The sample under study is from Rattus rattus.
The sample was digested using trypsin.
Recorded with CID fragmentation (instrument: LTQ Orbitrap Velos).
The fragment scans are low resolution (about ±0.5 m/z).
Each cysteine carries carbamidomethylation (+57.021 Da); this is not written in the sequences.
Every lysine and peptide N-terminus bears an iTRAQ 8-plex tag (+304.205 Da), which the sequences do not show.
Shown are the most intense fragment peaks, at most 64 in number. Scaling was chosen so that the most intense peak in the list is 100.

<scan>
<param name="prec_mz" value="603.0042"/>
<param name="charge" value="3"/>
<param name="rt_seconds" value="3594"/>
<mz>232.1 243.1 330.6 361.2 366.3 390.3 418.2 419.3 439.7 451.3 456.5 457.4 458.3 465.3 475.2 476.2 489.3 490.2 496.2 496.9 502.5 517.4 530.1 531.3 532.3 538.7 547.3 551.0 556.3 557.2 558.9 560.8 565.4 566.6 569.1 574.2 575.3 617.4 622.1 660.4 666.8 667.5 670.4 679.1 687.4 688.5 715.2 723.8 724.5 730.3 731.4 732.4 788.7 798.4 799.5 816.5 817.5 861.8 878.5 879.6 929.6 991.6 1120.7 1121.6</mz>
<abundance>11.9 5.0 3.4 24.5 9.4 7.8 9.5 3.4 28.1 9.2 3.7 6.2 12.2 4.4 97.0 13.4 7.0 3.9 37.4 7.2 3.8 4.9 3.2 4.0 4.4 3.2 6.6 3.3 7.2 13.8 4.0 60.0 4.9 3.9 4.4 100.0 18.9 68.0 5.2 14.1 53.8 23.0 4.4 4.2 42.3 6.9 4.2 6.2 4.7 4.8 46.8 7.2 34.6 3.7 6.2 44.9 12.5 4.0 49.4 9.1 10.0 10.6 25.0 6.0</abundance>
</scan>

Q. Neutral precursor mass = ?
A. Evaluating 3 × (m/z − 1.00728) gives 1805.991 Da.

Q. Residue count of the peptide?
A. The peptide is 14 residues long.

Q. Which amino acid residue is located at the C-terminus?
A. Arginine [R].

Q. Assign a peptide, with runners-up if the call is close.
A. NAGLAFIELVNEGR
Confidence: firm, 99%

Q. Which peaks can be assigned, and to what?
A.
y2 232.1
y3 361.2
b5(2+) 366.3
b6(2+) 439.7
y4-NH3 458.3
y8(2+) 465.3
y4 475.2
y4 iso1 476.2
b7(2+) 496.2
b3 547.3
y5-H2O 556.3
y5-NH3 557.2
b8(2+) 560.8
y5 or y10(2+) 574.2
b9(2+) 617.4
b4 660.4
b10(2+) 666.8
y6-NH3 670.4
y6 687.4
y6 iso1 688.5
b5 731.4
b5 iso1 732.4
b12(2+) 788.7
y7-H2O 798.4
y7 816.5
y7 iso1 817.5
b6 878.5
b6 iso1 879.6
y8 929.6
b7 991.6
b8 1120.7
b8 iso1 1121.6

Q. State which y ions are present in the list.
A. y2, y3, y4, y6, y7 and y8.

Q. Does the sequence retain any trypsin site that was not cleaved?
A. No site was missed.

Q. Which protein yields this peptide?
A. Lipopolysaccharide-responsive and beige-like anchor protein (Lrba, A0A0G2JYR4, Rattus norvegicus), residues 1895 to 1908.